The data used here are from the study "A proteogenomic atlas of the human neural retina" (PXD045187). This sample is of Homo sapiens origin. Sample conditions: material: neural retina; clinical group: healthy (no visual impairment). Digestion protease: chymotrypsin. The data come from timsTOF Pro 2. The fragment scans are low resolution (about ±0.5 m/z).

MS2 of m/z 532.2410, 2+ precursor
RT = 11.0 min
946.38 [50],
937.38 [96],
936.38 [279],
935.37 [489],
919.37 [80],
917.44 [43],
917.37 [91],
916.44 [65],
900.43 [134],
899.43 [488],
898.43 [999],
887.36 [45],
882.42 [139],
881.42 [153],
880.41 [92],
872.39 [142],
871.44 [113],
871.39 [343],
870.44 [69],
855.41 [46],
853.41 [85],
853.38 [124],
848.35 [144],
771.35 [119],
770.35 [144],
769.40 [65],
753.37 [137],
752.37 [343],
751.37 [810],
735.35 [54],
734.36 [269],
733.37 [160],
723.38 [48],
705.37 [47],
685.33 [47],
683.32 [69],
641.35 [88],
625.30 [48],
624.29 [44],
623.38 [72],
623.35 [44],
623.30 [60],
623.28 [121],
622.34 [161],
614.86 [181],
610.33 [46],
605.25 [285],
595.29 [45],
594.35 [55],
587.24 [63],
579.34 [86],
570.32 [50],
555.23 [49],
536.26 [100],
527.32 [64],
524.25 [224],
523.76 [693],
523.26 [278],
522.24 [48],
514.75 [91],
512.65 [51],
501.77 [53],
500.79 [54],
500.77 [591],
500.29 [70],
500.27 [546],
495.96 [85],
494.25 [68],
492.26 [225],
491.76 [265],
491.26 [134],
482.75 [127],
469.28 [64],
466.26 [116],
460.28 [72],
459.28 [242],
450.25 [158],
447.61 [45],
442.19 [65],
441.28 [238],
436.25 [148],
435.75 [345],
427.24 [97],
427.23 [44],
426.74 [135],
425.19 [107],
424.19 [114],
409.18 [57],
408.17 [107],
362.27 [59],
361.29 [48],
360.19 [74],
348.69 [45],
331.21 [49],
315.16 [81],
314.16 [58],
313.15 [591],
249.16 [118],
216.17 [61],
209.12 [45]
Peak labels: {"313.15": "y2", "605.25": "y4", "848.35": "y6", "935.37": "y7", "216.17": "b2", "459.28": "b4", "622.34": "b5", "751.37": "b6", "898.43": "b7", "424.19": "y3-H2O", "587.24": "y4-H2O", "917.37": "y7-H2O", "441.28": "b4-H2O", "733.37": "b6-H2O", "734.36": "b6-NH3", "880.41": "b7-H2O", "881.42": "b7-NH3", "594.35": "a5", "723.38": "a6", "870.44": "a7", "523.26": "p-H2O++", "460.28": "b4 M+1", "735.35": "b6-NH3 M+1", "752.37": "b6 M+1", "899.43": "b7 M+1", "936.38": "y7 M+1"}
Proposed peptide: KSKDYEFM(ox)
Confidence: secure, 99%
Mods: oxidation on M8 | Monoisotopic mass: 1062.4692 Da | Mass error: -1.6 ppm | Cleavages seen: 6 of 7 | Source protein: Creatine kinase B-type (CKB, P12277) | Location: 265-272 | Organism: Homo sapiens | Measured neutral mass: 1062.467 Da | Termini: one end was not made by the enzyme | Residues the ladder does not order: K3-D4